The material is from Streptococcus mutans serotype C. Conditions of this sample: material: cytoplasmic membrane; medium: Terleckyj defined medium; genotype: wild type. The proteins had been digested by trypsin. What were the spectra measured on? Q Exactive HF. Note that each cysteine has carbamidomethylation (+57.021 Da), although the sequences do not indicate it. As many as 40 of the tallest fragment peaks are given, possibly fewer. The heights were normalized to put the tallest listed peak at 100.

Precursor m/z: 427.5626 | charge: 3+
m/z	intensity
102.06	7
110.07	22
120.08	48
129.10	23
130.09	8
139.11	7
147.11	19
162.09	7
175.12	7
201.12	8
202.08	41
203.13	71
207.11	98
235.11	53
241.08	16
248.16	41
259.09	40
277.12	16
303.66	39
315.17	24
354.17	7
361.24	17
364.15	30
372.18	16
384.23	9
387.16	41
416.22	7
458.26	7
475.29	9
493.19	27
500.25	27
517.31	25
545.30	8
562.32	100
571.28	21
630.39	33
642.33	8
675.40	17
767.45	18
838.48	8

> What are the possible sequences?
#1 SFEELLSNLTK	99%

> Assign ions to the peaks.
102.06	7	Imm-E
110.07	22	?
120.08	48	Imm-F
129.10	23	y1-H2O
130.09	8	y1-NH3
139.11	7	?
147.11	19	y1
162.09	7	?
175.12	7	?
201.12	8	int(LS)
202.08	41	int(SN)
203.13	71	?
207.11	98	a2
235.11	53	b2
241.08	16	int(EE-H2O)
248.16	41	y2
259.09	40	int(EE)
277.12	16	int(FE)
303.66	39	?
315.17	24	int(LSN)
354.17	7	int(EEL-H2O)
361.24	17	y3
364.15	30	b3
372.18	16	int(EEL)
384.23	9	?
387.16	41	?
416.22	7	int(SNLT)
458.26	7	y4-NH3
475.29	9	y4
493.19	27	b4
500.25	27	?
517.31	25	?
545.30	8	y5-NH3
562.32	100	y5
571.28	21	?
630.39	33	?
642.33	8	?
675.40	17	y6
767.45	18	?
838.48	8	?
Probable second peptide in the scan: RDDLAAVMAHLAASLR [z=4] - 175.12: y1; 387.16: b3; 500.25: b4; 517.31: y5; 571.28: b5; 630.39: y6; 767.45: y7; 838.48: y8